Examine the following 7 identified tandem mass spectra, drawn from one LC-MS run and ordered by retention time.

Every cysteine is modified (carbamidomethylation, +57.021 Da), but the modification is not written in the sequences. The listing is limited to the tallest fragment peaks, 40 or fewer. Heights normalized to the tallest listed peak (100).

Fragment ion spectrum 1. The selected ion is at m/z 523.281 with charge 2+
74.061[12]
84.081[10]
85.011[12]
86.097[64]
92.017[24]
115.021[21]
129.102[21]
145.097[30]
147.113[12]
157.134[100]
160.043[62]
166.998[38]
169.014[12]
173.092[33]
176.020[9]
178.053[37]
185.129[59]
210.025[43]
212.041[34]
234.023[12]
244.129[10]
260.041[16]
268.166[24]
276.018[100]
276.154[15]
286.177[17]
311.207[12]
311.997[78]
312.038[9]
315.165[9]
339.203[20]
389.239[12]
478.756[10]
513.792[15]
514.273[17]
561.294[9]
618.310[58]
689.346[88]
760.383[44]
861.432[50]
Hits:
#1 ALTAAGGDIEK, 99%
Identified fragments: 74.06 is T immonium, 84.08 is K-NH3 immonium, 86.10 is L/I immonium, 129.10 is y1-H2O, 145.10 is internal-TA-CO, 147.11 is y1, 157.13 is a2, 173.09 is internal-TA, 185.13 is b2, 244.13 is internal-TAA, 268.17 is b3-H2O, 276.15 is y2, 286.18 is b3, 339.20 is b4-H2O, 389.24 is y3, 478.76 is y10-H2O²⁺, 514.27 is prec-H2O²⁺, 561.29 is y5, 618.31 is y6, 689.35 is y7, 760.38 is y8, 861.43 is y9

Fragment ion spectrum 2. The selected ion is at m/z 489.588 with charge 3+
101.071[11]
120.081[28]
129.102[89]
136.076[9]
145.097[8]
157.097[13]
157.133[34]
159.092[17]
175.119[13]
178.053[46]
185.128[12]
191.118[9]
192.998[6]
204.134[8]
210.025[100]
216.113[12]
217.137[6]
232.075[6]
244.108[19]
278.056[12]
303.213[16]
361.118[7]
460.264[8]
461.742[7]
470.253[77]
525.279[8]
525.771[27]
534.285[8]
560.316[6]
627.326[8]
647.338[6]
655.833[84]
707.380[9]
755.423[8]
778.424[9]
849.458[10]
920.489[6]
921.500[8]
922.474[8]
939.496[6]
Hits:
#1 GVGWQPGPLDRER, 99%
Identified fragments: 101.07 is Q immonium, 129.10 is a2, 157.10 is b2, 159.09 is W immonium, 175.12 is y1, 216.11 is internal-GW-CO, 244.11 is internal-GW, 460.26 is y3, 461.74 is y8-NH3²⁺, 470.25 is y8²⁺, 525.28 is y9-H2O²⁺, 525.77 is y9-NH3²⁺, 534.29 is y9²⁺, 627.33 is y10²⁺, 655.83 is y11²⁺, 921.50 is y8-H2O, 922.47 is y8-NH3, 939.50 is y8
Probable second peptide in the scan: ALACEAAAFAADKR (3+), giving 185.13 is b2, 303.21 is y2, 560.32 is y5, 707.38 is y6, 778.42 is y7, 849.46 is y8, 920.49 is y9

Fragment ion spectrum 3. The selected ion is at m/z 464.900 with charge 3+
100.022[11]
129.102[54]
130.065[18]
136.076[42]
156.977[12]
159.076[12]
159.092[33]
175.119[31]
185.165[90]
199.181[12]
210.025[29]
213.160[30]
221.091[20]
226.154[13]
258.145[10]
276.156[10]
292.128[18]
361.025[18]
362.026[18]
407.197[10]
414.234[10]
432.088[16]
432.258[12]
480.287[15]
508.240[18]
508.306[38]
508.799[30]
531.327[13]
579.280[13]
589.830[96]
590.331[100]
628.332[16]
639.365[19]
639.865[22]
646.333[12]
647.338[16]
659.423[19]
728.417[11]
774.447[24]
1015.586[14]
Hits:
#1 GEKVVDWATMEK, 90%
Identified fragments: 129.10 is y1-H2O, 159.08 is a2, 159.09 is W immonium, 258.15 is y2-H2O, 276.16 is y2, 407.20 is y3, 414.23 is b4, 508.24 is y4, 579.28 is y5, 628.33 is b6
Probable second peptide in the scan: IVYGALDKVKER (3+), giving 175.12 is y1, 213.16 is b2, 432.26 is y3, 531.33 is y4, 659.42 is y5, 774.45 is y6, 1015.59 is y9

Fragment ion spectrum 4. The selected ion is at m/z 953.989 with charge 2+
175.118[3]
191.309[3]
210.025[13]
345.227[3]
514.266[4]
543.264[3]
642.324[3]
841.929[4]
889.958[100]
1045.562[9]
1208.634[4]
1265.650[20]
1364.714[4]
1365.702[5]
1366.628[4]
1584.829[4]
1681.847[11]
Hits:
#1 GAPPGYVGYGSGGVLTEAVR, 90%
Identified fragments: 175.12 is y1, 345.23 is y3, 514.27 is internal-PPGYV, 543.26 is b6, 642.32 is b7, 889.96 is y18²⁺, 1045.56 is y11, 1208.63 is y12, 1265.65 is y13, 1364.71 is y14, 1584.83 is y16, 1681.85 is y17

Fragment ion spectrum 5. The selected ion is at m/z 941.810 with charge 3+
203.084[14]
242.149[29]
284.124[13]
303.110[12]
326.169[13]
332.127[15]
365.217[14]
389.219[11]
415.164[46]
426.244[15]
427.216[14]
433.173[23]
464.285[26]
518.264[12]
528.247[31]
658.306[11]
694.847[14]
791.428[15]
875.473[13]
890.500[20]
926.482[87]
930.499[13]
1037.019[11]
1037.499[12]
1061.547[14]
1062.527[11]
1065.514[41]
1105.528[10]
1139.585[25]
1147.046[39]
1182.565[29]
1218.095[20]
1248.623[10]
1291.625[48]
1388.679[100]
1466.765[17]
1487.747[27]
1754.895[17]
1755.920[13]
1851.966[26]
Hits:
#1 MAETIPVETPPAVVPSVDDSSLYIHR, 90%
Identified fragments: 203.08 is b2, 326.17 is internal-PVE, 332.13 is b3, 365.22 is internal-PPAV, 415.16 is b4-H2O, 427.22 is internal-PVET, 433.17 is b4, 464.29 is internal-PPAVV, 528.25 is b5-H2O, 694.85 is y12²⁺, 875.47 is y7, 926.48 is y17²⁺, 1105.53 is y9, 1139.59 is y21²⁺, 1291.63 is y11, 1388.68 is y12, 1487.75 is y13, 1754.90 is y16, 1851.97 is y17

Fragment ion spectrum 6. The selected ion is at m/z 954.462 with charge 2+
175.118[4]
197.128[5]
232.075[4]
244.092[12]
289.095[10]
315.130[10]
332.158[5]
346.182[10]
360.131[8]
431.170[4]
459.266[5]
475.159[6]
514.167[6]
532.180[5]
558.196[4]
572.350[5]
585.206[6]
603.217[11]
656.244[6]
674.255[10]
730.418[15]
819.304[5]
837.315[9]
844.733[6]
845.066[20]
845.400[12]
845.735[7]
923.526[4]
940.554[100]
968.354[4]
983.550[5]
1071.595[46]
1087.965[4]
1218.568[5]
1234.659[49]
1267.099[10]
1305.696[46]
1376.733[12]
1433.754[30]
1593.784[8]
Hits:
#1 AGDACGAAYMPIGTLLGNR, 99%
Identified fragments: 175.12 is y1, 232.08 is internal-AC, 244.09 is b3, 289.10 is internal-ACG, 315.13 is b4, 346.18 is y3, 360.13 is internal-ACGA, 459.27 is y4, 475.16 is b5, 514.17 is b6-H2O, 532.18 is b6, 572.35 is y5, 585.21 is b7-H2O, 603.22 is b7, 656.24 is b8-H2O, 674.26 is b8, 730.42 is y7, 819.30 is b9-H2O, 837.32 is b9, 923.53 is y9-NH3, 940.55 is y9, 968.35 is b10, 1071.60 is y10, 1234.66 is y11, 1305.70 is y12, 1376.73 is y13, 1433.75 is y14, 1593.78 is y15

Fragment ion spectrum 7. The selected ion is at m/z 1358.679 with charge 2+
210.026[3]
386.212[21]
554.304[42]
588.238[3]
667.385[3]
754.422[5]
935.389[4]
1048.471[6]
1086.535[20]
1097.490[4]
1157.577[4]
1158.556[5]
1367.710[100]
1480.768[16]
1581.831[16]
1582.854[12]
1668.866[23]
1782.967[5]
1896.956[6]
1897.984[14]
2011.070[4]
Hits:
#1 EAFAGACLDLSTLPLAGSGMSLPAPGGR, 90%
Identified fragments: 386.21 is y4, 554.30 is y6, 667.39 is y7, 754.42 is y8, 935.39 is b9, 1048.47 is b10, 1086.54 is y12, 1157.58 is y13, 1367.71 is y15, 1480.77 is y16, 1581.83 is y17, 1668.87 is y18, 1896.96 is y20

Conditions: This sample is of Pseudomonas aeruginosa PAO1 origin. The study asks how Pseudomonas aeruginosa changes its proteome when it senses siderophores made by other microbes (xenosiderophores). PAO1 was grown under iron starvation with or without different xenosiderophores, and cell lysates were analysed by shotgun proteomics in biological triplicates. Proteins were subjected to digestion with trypsin. The instrument used was Q Exactive.